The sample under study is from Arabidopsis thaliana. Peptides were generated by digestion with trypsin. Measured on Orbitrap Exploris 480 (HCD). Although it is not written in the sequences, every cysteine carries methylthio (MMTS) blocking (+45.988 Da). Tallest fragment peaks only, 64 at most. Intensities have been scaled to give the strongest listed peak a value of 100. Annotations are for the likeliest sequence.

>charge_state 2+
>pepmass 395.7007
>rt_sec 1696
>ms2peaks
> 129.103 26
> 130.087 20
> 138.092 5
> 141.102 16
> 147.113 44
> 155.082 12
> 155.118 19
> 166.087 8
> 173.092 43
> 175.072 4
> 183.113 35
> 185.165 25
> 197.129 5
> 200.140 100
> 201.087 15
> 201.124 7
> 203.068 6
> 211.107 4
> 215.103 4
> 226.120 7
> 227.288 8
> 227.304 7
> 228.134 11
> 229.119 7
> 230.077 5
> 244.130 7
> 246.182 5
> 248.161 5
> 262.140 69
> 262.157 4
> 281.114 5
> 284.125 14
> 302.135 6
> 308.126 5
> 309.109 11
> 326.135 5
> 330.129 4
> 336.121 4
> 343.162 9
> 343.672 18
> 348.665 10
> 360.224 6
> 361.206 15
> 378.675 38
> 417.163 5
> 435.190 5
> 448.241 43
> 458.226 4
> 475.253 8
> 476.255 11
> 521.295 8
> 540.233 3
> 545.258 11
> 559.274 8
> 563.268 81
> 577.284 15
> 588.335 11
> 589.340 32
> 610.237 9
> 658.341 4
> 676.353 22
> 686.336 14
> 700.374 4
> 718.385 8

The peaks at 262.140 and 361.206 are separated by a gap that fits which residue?
Observed difference: 99.066. Matching residue: valine (V). Residue mass: 99.068.

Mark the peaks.
m/z 147.11: y1
m/z 262.14: y2
m/z 361.21: y3
m/z 448.24: y4
m/z 563.27: y5
m/z 676.35: y6
m/z 228.13: b2
m/z 343.16: b3
m/z 129.10: y1-H2O
m/z 130.09: y1-NH3
m/z 244.13: y2-H2O
m/z 545.26: y5-H2O
m/z 658.34: y6-H2O
m/z 211.11: b2-NH3
m/z 326.14: b3-NH3
m/z 200.14: a2
m/z 175.07: int. DS-CO
m/z 201.12: int. LD-CO
m/z 203.07: int. DS
m/z 215.10: int. VD
m/z 229.12: int. LD
m/z 284.13: int. DSV-H2O
m/z 302.14: int. DSV
m/z 417.16: int. DSVD

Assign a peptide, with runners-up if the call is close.
NLDSVDK
Probability correct: 99%

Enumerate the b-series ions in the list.
b2 and b3.

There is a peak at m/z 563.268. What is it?
That peak, m/z 563.268, is y5: the last 5 residues (DSVDK), charge 1+.